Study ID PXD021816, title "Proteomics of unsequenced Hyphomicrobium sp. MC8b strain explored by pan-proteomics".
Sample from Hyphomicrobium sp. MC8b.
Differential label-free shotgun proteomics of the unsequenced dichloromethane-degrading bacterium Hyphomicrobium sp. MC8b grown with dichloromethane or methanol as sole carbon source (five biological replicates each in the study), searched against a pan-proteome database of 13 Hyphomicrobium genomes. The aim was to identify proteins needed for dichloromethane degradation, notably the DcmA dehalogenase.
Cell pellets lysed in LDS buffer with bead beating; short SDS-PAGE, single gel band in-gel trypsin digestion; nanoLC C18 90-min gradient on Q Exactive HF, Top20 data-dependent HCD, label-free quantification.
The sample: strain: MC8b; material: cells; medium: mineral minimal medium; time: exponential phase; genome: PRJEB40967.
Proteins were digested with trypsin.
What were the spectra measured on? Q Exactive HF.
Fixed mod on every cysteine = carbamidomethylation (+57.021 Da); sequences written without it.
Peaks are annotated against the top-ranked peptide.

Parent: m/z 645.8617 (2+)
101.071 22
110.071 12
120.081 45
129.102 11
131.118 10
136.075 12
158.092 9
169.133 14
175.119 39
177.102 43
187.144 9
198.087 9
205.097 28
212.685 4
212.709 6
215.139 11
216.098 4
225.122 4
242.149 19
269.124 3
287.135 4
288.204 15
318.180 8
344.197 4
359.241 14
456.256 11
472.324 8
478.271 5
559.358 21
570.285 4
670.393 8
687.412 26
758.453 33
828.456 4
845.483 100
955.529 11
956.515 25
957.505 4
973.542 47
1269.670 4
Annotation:
175.12,y1
288.20,y2
359.24,y3
472.32,y4
559.36,y5
687.41,y6
758.45,y7
845.48,y8
973.54,y9
205.10,b2
318.18,b3
158.09,y1-NH3
670.39,y6-NH3
828.46,y8-NH3
955.53,y9-H2O
956.52,y9-NH3
478.27,y9-H2O^2+
177.10,a2
198.09,int(QS-H2O)
216.10,int(QS)
242.15,int(IQ)
269.12,int(QSA-H2O)
287.14,int(QSA)
101.07,Imm-Q
120.08,Imm-F
Ranked matches:
#1 GFIQSAQSLALR, 99%
Chemical formula: C57H95N17O17
Theoretical neutral mass: 1289.7092 Da
Precursor error: -0.3 ppm
Neutral mass: 1289.709 Da
Residues whose order the peaks leave open: G1-F2